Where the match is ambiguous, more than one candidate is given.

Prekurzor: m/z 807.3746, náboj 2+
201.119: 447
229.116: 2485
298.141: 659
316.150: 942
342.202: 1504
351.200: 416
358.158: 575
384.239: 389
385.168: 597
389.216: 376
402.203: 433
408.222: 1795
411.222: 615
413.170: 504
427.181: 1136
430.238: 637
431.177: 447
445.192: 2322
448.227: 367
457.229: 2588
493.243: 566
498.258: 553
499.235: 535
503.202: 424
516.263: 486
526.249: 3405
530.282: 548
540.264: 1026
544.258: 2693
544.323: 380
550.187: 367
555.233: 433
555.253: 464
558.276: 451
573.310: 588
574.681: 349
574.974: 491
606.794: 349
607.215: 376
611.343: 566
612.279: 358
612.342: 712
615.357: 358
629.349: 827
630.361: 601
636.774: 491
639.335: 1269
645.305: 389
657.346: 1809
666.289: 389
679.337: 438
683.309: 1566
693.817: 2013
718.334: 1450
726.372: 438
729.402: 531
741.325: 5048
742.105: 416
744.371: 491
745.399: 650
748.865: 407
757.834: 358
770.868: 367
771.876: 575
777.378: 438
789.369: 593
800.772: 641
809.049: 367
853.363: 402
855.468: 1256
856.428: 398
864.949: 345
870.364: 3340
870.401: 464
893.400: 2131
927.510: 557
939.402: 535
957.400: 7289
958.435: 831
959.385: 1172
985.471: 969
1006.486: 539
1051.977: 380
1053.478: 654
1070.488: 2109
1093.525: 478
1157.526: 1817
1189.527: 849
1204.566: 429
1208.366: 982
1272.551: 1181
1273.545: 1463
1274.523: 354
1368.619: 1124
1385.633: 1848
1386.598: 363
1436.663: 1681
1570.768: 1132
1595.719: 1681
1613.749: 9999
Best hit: VEIDSISEGEM[Oxidation]GGFK
P(correct): 99%
Mods: oxidation on M11
Molecular formula: C68H108N16O27S
Calculated mass: 1612.7291 Da
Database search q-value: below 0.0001
From protein: Peptide chain release factor 1 (prfA, Q9A9V5)
Residues: 142-156
Protein's organism: Caulobacter vibrioides
Precursor neutral mass: 1612.735 Da
Residues whose order the peaks leave open: G9-E10, G13-K15
Annotated peaks:
ion	m/z
y9	957.400
y7	741.325
b5-18	526.249
y8	870.364
b5	544.258
b4	457.229
b2	229.116
internal EIDS	445.192
y9-64	893.400
y10	1070.488
y13	1385.633
y11	1157.526
b6	657.346
y4	408.222
b3	342.202
y12 13C	1273.545
b6-18	639.335
y12	1272.551
y8-17^2+	427.181
y13-17	1368.619
internal IDS	316.150
a6	629.349
internal IDS-18	298.141
internal EID	358.158
y10-64	1006.486
y9-18	939.402
y12^2+	636.774
b7	744.371
a5	516.263
y5	555.253
b7-18	726.372
y3	351.200
y6-18	666.289
y14^2+	757.834

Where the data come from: The sample comes from Caulobacter vibrioides NA1000. Experimental condition: strain: NA1000; material: whole cells. The protease here was trypsin. The data come from timsTOF Pro.